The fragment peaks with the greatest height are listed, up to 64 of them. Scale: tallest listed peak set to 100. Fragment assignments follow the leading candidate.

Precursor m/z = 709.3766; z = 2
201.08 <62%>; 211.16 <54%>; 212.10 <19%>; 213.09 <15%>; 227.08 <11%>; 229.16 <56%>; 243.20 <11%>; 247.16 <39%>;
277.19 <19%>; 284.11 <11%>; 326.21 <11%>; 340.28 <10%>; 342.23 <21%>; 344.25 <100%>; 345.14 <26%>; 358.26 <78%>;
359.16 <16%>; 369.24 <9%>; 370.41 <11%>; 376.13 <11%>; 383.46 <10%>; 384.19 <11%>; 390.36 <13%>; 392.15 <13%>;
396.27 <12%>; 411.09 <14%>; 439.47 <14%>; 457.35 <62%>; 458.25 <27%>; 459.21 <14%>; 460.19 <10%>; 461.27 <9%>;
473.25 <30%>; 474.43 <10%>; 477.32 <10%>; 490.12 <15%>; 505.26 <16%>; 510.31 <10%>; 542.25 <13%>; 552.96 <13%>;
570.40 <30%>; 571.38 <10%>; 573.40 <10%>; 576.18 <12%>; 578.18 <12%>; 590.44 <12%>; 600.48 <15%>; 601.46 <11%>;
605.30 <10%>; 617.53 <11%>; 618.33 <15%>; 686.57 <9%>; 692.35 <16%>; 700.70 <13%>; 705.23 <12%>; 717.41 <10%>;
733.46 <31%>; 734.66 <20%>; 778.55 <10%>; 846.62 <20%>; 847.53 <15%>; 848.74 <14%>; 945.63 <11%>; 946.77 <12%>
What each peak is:
| m/z | ion |
|---|---|
| 247.16 | y2 |
| 344.25 | y3 |
| 473.25 | y4 |
| 229.16 | b2 |
| 358.26 | b3 |
| 457.35 | b4 |
| 570.40 | b5 |
| 733.46 | b6 |
| 846.62 | b7 |
| 945.63 | b8 |
| 326.21 | y3-H2O |
| 211.16 | b2-H2O |
| 340.28 | b3-H2O |
| 201.08 | a2 |
| 700.70 | p-H2O++ |
| 359.16 | b3 isotope |
| 474.43 | y4 isotope |
| 571.38 | b5 isotope |
Assignment: DIEVLYLVEPID
Conf.: 0.99
Modified residues: none
Formula: C66H104N12O22
Precursor error: -0.1 ppm
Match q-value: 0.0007
Peptide ends: one end was not made by the enzyme

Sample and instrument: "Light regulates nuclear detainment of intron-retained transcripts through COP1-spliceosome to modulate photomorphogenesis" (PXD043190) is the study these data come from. Taxon: Arabidopsis thaliana. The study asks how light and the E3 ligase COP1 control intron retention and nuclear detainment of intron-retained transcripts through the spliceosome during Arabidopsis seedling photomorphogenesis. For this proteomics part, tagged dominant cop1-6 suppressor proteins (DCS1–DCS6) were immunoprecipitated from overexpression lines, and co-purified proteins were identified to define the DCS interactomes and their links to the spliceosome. Sample details: genotype: DCS4 overexpression (Flag tag); treatment: immunoprecipitation bait DCS4 (Flag tag). The digest was prepared with trypsin. Measured on Orbitrap Fusion (HCD). Low-resolution MS/MS; allow 0.5 m/z on fragment masses.